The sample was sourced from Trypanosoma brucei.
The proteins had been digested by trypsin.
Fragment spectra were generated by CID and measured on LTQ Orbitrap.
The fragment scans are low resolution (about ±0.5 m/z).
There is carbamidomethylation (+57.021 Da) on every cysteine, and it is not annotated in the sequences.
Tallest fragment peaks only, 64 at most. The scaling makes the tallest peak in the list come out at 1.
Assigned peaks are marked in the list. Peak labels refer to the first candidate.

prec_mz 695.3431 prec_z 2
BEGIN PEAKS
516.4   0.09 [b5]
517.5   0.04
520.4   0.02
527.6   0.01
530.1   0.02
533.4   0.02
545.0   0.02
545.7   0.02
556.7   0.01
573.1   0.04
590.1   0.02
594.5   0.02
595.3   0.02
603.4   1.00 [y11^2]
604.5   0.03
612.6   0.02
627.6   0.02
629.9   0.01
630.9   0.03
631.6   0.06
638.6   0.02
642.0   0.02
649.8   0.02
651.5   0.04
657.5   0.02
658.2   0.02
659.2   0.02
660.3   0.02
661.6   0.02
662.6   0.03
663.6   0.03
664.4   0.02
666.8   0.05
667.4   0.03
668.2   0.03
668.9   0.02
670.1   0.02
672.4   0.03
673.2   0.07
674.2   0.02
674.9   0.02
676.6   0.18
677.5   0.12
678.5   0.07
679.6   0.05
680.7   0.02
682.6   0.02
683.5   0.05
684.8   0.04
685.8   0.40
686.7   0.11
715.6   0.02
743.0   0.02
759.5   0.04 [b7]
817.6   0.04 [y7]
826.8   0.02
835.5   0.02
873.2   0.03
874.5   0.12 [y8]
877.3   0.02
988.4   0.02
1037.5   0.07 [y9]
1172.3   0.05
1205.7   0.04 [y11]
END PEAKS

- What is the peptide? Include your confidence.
  IAPAYGWNPSDAK [0.99]

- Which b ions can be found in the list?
  b5 and b7.

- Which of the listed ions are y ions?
  y7, y8, y9 and y11.

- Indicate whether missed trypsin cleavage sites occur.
  There are none.